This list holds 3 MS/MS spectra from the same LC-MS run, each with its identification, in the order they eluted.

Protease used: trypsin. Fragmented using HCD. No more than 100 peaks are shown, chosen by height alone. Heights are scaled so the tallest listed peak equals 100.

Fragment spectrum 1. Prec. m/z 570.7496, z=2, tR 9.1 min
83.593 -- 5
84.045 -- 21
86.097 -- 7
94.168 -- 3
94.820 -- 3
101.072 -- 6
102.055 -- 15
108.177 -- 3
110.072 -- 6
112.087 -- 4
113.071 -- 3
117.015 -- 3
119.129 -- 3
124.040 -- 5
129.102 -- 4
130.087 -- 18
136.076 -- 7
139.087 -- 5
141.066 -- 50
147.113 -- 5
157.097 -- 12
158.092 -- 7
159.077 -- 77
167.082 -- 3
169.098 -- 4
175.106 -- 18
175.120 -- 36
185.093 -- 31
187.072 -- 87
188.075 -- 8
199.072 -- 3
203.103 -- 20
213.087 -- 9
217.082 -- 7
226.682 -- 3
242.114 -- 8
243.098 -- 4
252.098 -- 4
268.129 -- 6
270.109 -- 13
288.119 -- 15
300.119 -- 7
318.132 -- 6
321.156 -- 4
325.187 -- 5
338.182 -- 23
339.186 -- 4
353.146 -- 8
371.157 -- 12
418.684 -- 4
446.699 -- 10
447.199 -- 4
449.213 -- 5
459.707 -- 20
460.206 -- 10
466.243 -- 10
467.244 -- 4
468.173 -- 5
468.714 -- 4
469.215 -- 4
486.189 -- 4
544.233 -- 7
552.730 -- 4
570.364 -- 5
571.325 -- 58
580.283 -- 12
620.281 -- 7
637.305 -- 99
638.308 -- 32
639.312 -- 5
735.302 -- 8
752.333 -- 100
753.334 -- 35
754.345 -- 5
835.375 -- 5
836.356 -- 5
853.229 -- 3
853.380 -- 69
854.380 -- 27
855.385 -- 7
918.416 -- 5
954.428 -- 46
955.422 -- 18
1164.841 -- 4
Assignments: 175.120 y1 +R, 338.182 y2 +Y, 466.243 y3 +Q, 580.283 y4 +N, 637.305 y5 +G, 752.333 y6 +D, 853.380 y7 +T, 954.428 y8 +T, 187.072 b2 +GE, 288.119 b3 +T, 158.092 y1-NH3, 321.156 y2-NH3, 449.213 y3-NH3, 620.281 y5-NH3, 735.302 y6-NH3, 835.375 y7-H2O, 836.356 y7-NH3, 418.684 y7-NH3++, 468.714 y8-H2O++, 270.109 b3-H2O, 371.157 b4-H2O, 486.189 b5-H2O, 159.077 a2, 175.106 internal TT-CO, 185.093 internal TT-H2O, 199.072 internal TD-H2O, 203.103 internal TT, 217.082 internal TD, 300.119 internal TTD-H2O, 318.132 internal TTD, 84.045 imm. E-H2O, 101.072 imm. Q, 102.055 imm. E, 112.087 imm. R-NH3, 136.076 imm. Y, 188.075 b2 13C, 339.186 y2 13C, 467.244 y3 13C, 469.215 y8-H2O++ 13C, 638.308 y5 13C, 639.312 y5 13C2, 753.334 y6 13C, 854.380 y7 13C, 855.385 y7 13C2
Likeliest peptide: GETTDGNQYR - 0.99
Intensity explained: 73%; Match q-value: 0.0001; Measured neutral mass: 1139.485 Da; Order not fixed by the main ion series: G1-E2

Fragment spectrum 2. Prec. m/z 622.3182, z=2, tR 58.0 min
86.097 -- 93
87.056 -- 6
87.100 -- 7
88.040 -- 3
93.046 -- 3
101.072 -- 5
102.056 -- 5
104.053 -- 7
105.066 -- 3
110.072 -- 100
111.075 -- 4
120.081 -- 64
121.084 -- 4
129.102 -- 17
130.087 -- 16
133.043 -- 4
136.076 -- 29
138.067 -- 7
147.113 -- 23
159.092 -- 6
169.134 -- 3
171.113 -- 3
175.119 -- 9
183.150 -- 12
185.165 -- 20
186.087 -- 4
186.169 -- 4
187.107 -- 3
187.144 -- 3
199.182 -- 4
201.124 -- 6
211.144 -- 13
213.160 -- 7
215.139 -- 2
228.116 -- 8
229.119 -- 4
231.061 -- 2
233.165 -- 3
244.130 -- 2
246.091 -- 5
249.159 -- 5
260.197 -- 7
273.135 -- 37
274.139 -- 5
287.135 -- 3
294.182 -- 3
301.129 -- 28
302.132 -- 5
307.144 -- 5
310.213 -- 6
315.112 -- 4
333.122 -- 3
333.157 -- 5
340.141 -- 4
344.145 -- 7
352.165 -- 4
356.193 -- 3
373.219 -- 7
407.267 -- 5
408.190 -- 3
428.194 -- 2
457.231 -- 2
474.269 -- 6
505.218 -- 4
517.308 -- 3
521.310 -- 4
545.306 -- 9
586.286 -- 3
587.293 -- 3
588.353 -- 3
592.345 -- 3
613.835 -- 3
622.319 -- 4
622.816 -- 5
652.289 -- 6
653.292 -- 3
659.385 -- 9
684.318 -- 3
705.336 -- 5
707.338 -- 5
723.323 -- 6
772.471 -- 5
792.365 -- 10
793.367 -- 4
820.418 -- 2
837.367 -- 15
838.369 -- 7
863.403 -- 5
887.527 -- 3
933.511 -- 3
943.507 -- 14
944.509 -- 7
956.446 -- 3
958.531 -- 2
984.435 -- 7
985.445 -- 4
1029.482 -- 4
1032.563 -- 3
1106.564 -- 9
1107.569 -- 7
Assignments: 147.113 y1 +K, 260.197 y2 +L, 407.267 y3 +F, 521.310 y4 +N, 592.345 y5 +A, 943.507 y8 +GFF, 1106.564 y9 +Y, 301.129 b2 +HY, 505.218 b4 +GF, 652.289 b5 +F, 723.323 b6 +A, 837.367 b7 +N, 984.435 b8 +F, 129.102 y1-H2O, 130.087 y1-NH3, 340.141 b3-H2O, 273.135 a2, 956.446 a8, 622.319 precursor++, 186.087 internal AN, 333.157 internal FAN, 352.165 internal GFF, 86.097 imm. L/I, 87.056 imm. N, 110.072 imm. H, 120.081 imm. F, 136.076 imm. Y, 87.100 imm. L/I 13C, 111.075 imm. H 13C, 121.084 imm. F 13C, 274.139 a2 13C, 302.132 b2 13C, 622.816 precursor++ 13C, 653.292 b5 13C, 838.369 b7 13C, 944.509 y8 13C, 985.445 b8 13C, 1107.569 y9 13C
Likeliest peptide: HYGFFANFLK - 0.99
Intensity explained: 65%; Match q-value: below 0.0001; Measured neutral mass: 1242.622 Da; Order not fixed by the main ion series: G3-F4

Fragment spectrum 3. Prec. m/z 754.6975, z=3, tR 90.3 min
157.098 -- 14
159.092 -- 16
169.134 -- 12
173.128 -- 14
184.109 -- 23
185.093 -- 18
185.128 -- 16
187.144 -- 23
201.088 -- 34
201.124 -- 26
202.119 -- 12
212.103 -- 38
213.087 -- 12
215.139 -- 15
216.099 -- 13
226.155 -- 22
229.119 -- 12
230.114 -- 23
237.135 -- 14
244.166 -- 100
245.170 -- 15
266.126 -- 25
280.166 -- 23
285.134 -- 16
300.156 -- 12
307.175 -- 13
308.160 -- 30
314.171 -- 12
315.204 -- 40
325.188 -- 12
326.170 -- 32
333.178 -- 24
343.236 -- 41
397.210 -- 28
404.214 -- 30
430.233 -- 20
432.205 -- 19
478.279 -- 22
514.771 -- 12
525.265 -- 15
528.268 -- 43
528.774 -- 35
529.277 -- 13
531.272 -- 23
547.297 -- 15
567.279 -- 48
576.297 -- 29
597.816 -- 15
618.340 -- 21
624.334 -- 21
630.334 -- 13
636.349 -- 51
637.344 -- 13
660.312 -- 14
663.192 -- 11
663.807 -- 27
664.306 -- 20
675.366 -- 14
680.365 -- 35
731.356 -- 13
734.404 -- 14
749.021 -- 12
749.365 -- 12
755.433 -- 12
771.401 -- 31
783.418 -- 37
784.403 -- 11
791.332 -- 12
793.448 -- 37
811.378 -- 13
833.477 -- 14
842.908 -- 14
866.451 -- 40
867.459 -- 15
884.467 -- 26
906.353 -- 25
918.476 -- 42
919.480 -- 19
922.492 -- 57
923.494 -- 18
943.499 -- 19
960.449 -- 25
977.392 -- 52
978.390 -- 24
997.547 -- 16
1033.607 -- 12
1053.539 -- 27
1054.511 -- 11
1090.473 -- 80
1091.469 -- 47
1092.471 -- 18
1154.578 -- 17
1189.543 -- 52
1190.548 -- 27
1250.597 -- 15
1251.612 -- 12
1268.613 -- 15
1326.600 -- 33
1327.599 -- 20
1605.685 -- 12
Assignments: 244.166 y2 +PK, 315.204 y3 +A, 430.233 y4 +D, 791.332 y7 +DDM, 906.353 y8 +D, 977.392 y9 +A, 1090.473 y10 +L, 1189.543 y11 +V, 1326.600 y12 +H, 663.807 y12++, 960.449 y17++, 230.114 b2 +QT, 226.155 y2-H2O, 212.103 b2-H2O, 213.087 b2-NH3, 325.188 b3-H2O, 326.170 b3-NH3, 397.210 b4-NH3, 525.265 b5-H2O, 624.334 b6-H2O, 771.401 b7-H2O, 918.476 b8-H2O, 528.268 b9-H2O++, 202.119 a2, 749.021 precursor-NH3+++, 300.156 internal AEV, 314.171 internal IAE, 432.205 internal FFH, 531.272 internal VFFH, 245.170 y2 13C, 528.774 b9-H2O++ 13C, 529.277 b9-H2O++ 13C2, 664.306 y12++ 13C, 919.480 b8-H2O 13C, 978.390 y9 13C, 1091.469 y10 13C, 1092.471 y10 13C2, 1190.548 y11 13C, 1327.599 y12 13C
Likeliest peptide: QTIAEVFFHVLADDDMDAPK - 0.99
Intensity explained: 47%; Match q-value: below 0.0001; Measured neutral mass: 2261.071 Da; Order not fixed by the main ion series: Q1-T2, A4-F8, D14-M16, P19-K20